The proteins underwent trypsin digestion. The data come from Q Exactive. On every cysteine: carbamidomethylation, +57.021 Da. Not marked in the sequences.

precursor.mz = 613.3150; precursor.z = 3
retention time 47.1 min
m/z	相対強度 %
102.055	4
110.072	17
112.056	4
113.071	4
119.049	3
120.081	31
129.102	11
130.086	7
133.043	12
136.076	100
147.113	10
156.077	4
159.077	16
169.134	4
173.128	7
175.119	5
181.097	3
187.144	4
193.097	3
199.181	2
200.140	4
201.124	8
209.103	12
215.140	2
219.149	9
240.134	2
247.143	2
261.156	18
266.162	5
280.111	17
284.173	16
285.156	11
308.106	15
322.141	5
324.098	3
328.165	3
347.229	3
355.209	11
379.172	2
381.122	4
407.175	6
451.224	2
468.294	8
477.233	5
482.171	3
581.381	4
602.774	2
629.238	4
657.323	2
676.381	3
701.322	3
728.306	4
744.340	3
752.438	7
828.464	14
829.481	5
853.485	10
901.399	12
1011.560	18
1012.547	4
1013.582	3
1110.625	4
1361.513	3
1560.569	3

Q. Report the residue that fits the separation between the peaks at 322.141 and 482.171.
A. Delta = 160.030; match: cysteine (C) with carbamidomethylation (residue mass 160.031).

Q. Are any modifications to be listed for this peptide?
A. No reportable modification.

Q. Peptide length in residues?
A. Its length is 17 residues.

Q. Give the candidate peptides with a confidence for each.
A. TGYCFVVGTTGNILAHK (high, 99%)

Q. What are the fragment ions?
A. imm. H 110.072, imm. F 120.081, y1-H2O 129.102, y1-NH3 130.086, imm. C(cam) 133.043, imm. Y 136.076, y1 147.113, b2 159.077, AH internal 209.103, FV-CO internal 219.149, FV internal 247.143, y2-H2O 266.162, CF-CO internal 280.111, y2 284.173, GNI internal 285.156, CF internal 308.106, b3 322.141, y3 355.209, GYC internal 381.122, CFV internal 407.175, y4 468.294, b4 482.171, y5 581.381, b5 629.238, b6 728.306, y7 752.438, y8 853.485, y10 1011.560, y11 1110.625